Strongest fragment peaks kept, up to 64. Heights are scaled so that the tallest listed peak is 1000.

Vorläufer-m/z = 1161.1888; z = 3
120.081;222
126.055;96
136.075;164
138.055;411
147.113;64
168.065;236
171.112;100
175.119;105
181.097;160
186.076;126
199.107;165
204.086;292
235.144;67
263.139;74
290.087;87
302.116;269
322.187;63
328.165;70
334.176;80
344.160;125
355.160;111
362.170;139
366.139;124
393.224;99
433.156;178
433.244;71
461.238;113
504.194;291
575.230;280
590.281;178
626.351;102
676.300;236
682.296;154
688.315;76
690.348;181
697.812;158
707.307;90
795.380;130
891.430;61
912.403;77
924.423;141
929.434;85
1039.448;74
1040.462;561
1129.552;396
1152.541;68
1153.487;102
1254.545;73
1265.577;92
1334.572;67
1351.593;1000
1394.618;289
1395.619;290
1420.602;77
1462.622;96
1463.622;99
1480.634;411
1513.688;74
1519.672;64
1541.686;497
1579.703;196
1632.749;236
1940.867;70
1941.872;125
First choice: (fo)-LC(cam)MAALSHQPQEFPTYVEPTNDEIC(cam)EAFR
Confidence: 0.85
Other possibilities: something else (0.15)
Modified residues: formylation on the N-terminus, carbamidomethylation on C2 and carbamidomethylation on C25 | Chemical formula: C151H225N39O50S3 | Calculated mass: 3480.5425 Da | Matched intensity: 73% | Cleavages seen: 22 of 28 | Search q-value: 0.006 | Source protein: Vitamin D-binding protein (Gc, P21614) | Position in protein: 121-149
Explained peaks: 175.12 [y1], 322.19 [y2], 393.22 [y3], 682.30 [y5], 795.38 [y6], 924.42 [y7], 1039.45 [y8], 1153.49 [y9], 1254.55 [y10], 1351.59 [y11], 676.30 [y11 2+], 1480.63 [y12], 1579.70 [y13], 1940.87 [y16], 302.12 [b2], 433.16 [b3], 504.19 [b4], 575.23 [b5], 688.32 [b6], 912.40 [b8], 1040.46 [b9], 1265.58 [b11], 1394.62 [b12], 697.81 [b12 2+], 1541.69 [b13], 1334.57 [y11-NH3], 1462.62 [y12-H2O], 1513.69 [a13], 171.11 [PT-CO internal], 181.10 [PT-H2O internal], 199.11 [PT internal], 235.14 [YV-CO internal], 263.14 [YV internal], 344.16 [PTY-H2O internal], 355.16 [PQE internal], 362.17 [PTY internal], 461.24 [PTYV internal], 590.28 [PTYVE internal], 120.08 [immonium F], 136.08 [immonium Y], 1395.62 [b12 13C], 1463.62 [y12-H2O 13C], 1941.87 [y16 13C]

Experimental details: The sample analysed here came from Mus musculus. Digestion was done with trypsin. Acquired with HCD fragmentation.